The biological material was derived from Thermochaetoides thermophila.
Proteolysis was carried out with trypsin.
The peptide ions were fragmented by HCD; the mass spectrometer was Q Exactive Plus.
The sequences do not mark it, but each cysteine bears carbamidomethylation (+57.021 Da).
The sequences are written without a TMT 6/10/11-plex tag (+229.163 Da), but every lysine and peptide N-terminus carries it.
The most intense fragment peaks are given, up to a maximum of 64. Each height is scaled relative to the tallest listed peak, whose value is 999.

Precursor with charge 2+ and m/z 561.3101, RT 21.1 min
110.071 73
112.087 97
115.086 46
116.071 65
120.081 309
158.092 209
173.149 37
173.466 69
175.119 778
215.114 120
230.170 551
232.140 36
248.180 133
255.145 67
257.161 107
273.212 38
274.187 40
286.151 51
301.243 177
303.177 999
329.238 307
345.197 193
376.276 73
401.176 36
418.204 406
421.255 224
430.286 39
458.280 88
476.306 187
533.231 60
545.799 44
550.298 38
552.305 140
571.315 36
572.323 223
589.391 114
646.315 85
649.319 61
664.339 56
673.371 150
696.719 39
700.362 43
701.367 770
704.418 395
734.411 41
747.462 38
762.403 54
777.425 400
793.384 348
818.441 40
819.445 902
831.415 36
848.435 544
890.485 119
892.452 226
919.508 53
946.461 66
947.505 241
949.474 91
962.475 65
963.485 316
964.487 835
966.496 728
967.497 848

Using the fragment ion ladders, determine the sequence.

With a charge of 2+, the precursor at m/z 561.3101 amounts to 1120.606 Da as a neutral molecule.

y ladder, read from the C-terminal end, beginning with water plus a proton (19.018):
y1 175.119: +156.101 = R
y2 232.140: +57.021 = G
y3 303.177: +71.037 = A
y4 418.204: +115.027 = D
y5 533.231: +115.027 = D
y6 646.315: +113.084 = L/I
y7 793.384: +147.069 = F
MH+ - last y ion: 328.23 = V with the terminal +229.16

The b ions, taken from the N-terminus, build up from a proton (1.007):
b1 329.238: +328.231 = V with the terminal +229.16
b2 476.306: +147.068 = F
b3 589.391: +113.085 = L/I
b4 704.418: +115.027 = D
b5 819.445: +115.027 = D
b6 890.485: +71.040 = A
b7 947.505: +57.020 = G
MH+ - H2O - last b ion: 156.10 = R

VFLDDAGR is the matched peptide, and its calculated mass is 1120.608 Da. Telling L from I takes more than these masses.

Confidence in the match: near certain
Assigned peaks: Imm-R-NH3 112.087, Imm-F 120.081, y1-NH3 158.092, y1 175.119, y2-NH3 215.114, cleaved tag 230.170, y2 232.140, y3-NH3 286.151, a1 301.243, y3 303.177, b1 329.238, y4-NH3 401.176, y4 418.204, b2 476.306, y5 533.231, prec-H2O^2 552.305, b3 589.391, y6 646.315, b4 704.418, y7 793.384, b5 819.445, b6 890.485, a7 919.508, b7 947.505